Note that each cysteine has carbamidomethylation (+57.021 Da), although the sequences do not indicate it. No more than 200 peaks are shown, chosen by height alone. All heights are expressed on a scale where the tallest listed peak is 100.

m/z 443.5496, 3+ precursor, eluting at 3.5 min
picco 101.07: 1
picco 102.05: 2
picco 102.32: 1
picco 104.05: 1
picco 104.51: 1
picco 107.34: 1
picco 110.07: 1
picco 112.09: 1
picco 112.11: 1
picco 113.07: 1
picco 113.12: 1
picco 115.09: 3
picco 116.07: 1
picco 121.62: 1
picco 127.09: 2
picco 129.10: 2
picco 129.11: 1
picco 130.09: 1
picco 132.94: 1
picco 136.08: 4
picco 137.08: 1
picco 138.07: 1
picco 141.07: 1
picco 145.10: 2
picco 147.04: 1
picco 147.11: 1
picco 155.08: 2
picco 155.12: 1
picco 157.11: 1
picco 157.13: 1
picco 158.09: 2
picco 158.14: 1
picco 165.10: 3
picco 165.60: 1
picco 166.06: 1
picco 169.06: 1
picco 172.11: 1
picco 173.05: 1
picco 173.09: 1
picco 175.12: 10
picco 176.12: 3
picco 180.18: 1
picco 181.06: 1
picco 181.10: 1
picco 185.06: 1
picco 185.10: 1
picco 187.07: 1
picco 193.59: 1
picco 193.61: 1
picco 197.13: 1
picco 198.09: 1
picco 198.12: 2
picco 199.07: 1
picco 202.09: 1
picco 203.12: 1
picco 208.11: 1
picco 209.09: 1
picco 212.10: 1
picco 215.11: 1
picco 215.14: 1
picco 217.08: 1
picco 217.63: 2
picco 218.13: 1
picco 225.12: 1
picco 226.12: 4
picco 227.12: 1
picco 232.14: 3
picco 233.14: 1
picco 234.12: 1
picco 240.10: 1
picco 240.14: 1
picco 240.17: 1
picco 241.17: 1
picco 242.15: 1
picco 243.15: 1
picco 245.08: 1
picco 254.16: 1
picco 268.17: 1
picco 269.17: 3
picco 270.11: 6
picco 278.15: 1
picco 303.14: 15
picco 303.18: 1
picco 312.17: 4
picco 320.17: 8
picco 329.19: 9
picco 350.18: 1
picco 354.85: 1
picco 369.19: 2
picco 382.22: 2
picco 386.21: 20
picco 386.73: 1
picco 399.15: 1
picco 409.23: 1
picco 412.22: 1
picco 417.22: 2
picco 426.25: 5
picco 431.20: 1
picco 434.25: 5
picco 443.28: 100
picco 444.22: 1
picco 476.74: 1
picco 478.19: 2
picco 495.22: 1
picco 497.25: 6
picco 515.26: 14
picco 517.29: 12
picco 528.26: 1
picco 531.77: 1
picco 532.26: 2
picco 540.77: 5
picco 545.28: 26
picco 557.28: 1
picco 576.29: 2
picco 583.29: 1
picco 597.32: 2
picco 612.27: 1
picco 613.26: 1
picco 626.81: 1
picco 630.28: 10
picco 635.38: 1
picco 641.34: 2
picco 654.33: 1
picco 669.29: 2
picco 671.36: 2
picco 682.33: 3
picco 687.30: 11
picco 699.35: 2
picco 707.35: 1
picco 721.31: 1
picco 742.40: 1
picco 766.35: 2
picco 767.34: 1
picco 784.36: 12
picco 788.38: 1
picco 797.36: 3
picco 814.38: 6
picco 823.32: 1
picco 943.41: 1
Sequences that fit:
1) YRPQPGDEGPGR: 0.99
Modifications: none | Molecular formula: C56H85N19O19 | Calculated monoisotopic mass: 1327.6269 Da | Precursor mass error: +0.0 ppm | Share of listed intensity explained: 57% | Bonds covered: 11 of 11 | Residues the ladder does not order: none
Ion assignments: 545.28 = b_4 | 386.21 = y_4 | 303.14 = b_2-NH3 | 515.26 = y_5 | 784.36 = y_8 | 517.29 = a_4 | 687.30 = y_7 | 175.12 = y_1 | 630.28 = y_6 | 329.19 = y_3 | 320.17 = b_2 | 497.25 = y_5-H2O | 270.11 = PGD internal | 814.38 = b_7 | 136.08 = imm(Y) | 226.12 = PQ internal | 312.17 = y_3-NH3 | 797.36 = b_7-NH3 | 165.10 = y_3++ | 232.14 = y_2 | 682.33 = b_6-NH3 | 176.12 = y_1 M+1 | 369.19 = y_4-NH3 | 699.35 = b_6 | 671.36 = a_6 | 155.08 = PG internal | 102.05 = imm(E) | 669.29 = y_7-H2O | 127.09 = PG-CO internal | 417.22 = b_3 | 198.12 = PQ-CO internal | 766.35 = y_8-H2O | 382.22 = RPQ internal | 158.09 = y_1-NH3 | 399.15 = PGDE internal | 528.26 = b_4-NH3 | 245.08 = DE internal | 254.16 = RP internal | 350.18 = b_6++ | 101.07 = imm(Q) | 217.08 = DE-CO internal | 193.61 = y_4++ | 112.09 = imm(R-NH3) | 767.34 = y_8-NH3 | 137.08 = imm(Y) M+1 | 583.29 = y_11++ | 613.26 = y_6-NH3 | 187.07 = EG internal | 495.22 = PQPGD internal | 612.27 = y_6-H2O | 157.11 = y_1-H2O | 215.11 = y_2-NH3 | 129.11 = imm(R) | 173.05 = GD internal | 227.12 = PQ internal M+1 | 169.06 = EG-H2O internal | 212.10 = GPG internal | 165.60 = y_3++ M+1

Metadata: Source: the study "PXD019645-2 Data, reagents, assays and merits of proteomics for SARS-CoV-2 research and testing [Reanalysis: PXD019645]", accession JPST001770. Proteins were digested with trypsin. The spectra were recorded on Orbitrap Fusion Lumos.